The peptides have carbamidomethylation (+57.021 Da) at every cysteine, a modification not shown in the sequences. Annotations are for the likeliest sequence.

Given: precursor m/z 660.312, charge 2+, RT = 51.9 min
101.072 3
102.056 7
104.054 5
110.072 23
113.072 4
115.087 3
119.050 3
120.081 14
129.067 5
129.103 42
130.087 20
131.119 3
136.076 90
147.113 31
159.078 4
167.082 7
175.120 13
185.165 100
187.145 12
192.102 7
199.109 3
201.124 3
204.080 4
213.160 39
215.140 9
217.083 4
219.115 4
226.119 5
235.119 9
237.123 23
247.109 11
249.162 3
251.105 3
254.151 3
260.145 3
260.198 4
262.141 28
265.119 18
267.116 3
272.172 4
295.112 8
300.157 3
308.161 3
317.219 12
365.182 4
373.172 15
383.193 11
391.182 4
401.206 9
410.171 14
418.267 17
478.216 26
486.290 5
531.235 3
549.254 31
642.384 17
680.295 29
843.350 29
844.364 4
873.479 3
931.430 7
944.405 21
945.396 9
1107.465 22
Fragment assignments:
a2 185.165
imm. Y 136.076
y1-H2O 129.103
b2 213.160
y1 147.113
y5 549.254
y7 843.350
y6 680.295
y2 262.141
y4 478.216
internal-YT-CO 237.123
y9 1107.465
y8 944.405
y1-NH3 130.087
internal-YT 265.119
y3-H2O 373.172
internal-YT-H2O 247.109
internal-YM 295.112
imm. E 102.056
imm. M 104.054
internal-SE 217.083
y3 391.182
internal-AS 159.078
internal-YM-CO 267.116
Ranking:
1. VLYTYMASEDK, near certain
PTMs: none
Molecular formula: C59H90N12O20S
Calculated monoisotopic mass: 1318.6115 Da
Bonds covered: 9 of 10
Protein: FYVE, RhoGEF and PH domain-containing protein 5 (FGD5, Q6ZNL6)
Species: Homo sapiens

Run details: The sample was sourced from Homo sapiens. Experimental condition: strain: HUVEC (primary human umbilical vein endothelial cells); material: endothelial cells; extract: cytoplasmic protein fraction; treatment: untreated control; method: Q Exactive, data-dependent acquisition, label-free. enzyme=trypsin. Note that fragmentation was by HCD.